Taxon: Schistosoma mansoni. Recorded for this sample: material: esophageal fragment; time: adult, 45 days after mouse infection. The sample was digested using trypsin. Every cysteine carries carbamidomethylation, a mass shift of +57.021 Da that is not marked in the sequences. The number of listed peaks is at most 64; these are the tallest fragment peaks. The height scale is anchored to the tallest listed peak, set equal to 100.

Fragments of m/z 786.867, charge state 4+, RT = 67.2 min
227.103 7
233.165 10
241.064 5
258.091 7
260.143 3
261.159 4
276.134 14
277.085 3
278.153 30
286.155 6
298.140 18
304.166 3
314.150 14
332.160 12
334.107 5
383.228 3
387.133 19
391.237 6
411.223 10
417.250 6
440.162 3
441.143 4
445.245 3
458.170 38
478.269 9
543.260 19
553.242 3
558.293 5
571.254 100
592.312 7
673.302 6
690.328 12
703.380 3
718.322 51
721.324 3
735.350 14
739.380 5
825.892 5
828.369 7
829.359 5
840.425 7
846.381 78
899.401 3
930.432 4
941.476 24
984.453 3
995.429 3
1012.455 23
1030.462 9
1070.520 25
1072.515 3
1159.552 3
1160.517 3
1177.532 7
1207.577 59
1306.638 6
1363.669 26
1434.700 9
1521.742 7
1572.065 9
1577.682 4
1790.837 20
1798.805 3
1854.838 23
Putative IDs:
1) CPEALFQPSFLGM[Oxidation]ESAGVHETTFNSIMK | 99%
Modified residues: oxidation on M13
Formula: C138H210N34O44S3
Calculated monoisotopic mass: 3143.4402 Da
Cleavages seen: 23 of 27
Protein match: Actin-2 (P53471)
Assigned peaks: {"internal PE": 227.103, "internal LF-CO": 233.165, "b2": 258.091, "y2-H2O": 260.143, "internal LF": 261.159, "internal FQ": 276.134, "internal M[Oxidation]E": 277.085, "y2": 278.153, "internal PEA": 298.140, "internal PSF-H2O": 314.150, "internal PSF": 332.160, "internal GM[Oxidation]E": 334.107, "b3": 387.133, "y3": 391.237, "internal PEAL": 411.223, "b4-H2O": 440.162, "internal PSFL": 445.245, "b4": 458.170, "y4": 478.269, "a5": 543.260, "b5-H2O": 553.242, "internal PEALF": 558.293, "b5": 571.254, "y5": 592.312, "a6": 690.328, "b6": 718.322, "y6": 739.380, "y15++": 825.892, "b7-H2O": 828.369, "b7-NH3": 829.359, "y7": 840.425, "b7": 846.381, "y8": 941.476, "b9-H2O": 1012.455, "b9": 1030.462, "y9": 1070.520, "b10-NH3": 1160.517, "b10": 1177.532, "y10": 1207.577, "y11": 1306.638, "y12": 1363.669, "y13": 1434.700, "y14": 1521.742, "y17-CH4SO": 1790.837, "y17": 1854.838}